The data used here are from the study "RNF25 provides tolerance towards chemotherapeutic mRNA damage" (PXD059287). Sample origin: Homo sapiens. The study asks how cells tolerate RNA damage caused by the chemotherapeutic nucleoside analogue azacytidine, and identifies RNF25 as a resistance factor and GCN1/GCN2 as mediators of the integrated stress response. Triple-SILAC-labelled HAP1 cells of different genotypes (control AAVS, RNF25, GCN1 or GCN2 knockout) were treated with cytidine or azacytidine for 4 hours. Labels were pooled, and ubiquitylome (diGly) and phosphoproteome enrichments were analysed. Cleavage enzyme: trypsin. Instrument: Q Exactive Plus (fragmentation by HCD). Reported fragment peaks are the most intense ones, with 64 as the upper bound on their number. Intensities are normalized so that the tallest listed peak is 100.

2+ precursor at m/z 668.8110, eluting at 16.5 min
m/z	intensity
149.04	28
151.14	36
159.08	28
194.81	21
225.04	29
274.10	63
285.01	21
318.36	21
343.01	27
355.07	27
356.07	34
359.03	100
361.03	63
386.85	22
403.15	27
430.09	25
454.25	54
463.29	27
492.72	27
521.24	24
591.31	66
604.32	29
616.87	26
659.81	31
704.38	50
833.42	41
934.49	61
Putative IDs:
1) TGDETELHSSEK(+4.03): confident
PTMs: a SILAC label on K12
Calculated mass: 1335.6092 Da
Explained intensity: 40%
Cleavages seen: 7 of 11
Protein: Biorientation of chromosomes in cell division protein 1-like 1 (BOD1L1, Q8NFC6)
Position in protein: 753-764
Neutral mass: 1335.607 Da
Order not shown by the fragments: T1-G2, E6-L7, S9-E11
Peak identities:
  151.14 y1+
  454.25 y4+
  591.31 y5+
  833.42 y7+
  934.49 y8+
  159.08 b2+
  274.10 b3+
  403.15 b4+
  659.81 parent-H2O++